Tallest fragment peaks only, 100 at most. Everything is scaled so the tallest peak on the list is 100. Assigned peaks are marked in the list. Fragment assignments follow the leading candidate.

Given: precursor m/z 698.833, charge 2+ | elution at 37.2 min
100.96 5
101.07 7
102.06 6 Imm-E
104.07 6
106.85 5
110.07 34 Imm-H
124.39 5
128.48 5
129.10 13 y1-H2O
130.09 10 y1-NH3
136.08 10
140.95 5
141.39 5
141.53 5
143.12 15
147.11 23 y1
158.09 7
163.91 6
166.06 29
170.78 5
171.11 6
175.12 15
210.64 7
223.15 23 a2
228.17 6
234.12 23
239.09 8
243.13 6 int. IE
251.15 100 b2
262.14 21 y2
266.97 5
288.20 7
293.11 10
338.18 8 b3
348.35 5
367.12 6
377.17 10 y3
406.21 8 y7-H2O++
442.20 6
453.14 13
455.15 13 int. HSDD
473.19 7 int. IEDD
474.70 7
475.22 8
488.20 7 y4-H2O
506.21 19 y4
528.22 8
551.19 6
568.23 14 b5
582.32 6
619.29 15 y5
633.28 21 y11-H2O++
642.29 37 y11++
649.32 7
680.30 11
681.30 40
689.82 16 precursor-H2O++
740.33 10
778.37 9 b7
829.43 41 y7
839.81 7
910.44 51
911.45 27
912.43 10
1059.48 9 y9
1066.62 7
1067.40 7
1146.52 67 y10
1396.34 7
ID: LHSDDPIIEDDK
Assignment confidence: very strong, 99%
Bonds covered: 9 of 11
Source protein: NAC-A/B domain-containing protein (AXG93_1406s1270, A0A176W222)
Location: 18-29
Species: Marchantia polymorpha
Observed mass: 1395.651 Da
Residues whose order the peaks leave open: P6-I7

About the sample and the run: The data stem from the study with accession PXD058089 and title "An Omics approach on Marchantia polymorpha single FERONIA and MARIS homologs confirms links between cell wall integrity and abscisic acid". Species sampled: Marchantia polymorpha. Recorded for this sample: run type: fraction series; material: thallus with rhizoids; pooled conditions: Tak-1, Tak-2, Mpfer-1, Mpmri-1; extract: strong cation exchange fractionation; fraction: SCX fraction 6. Cleaved with trypsin. MS instrument: Q Exactive Plus | fragmentation: HCD.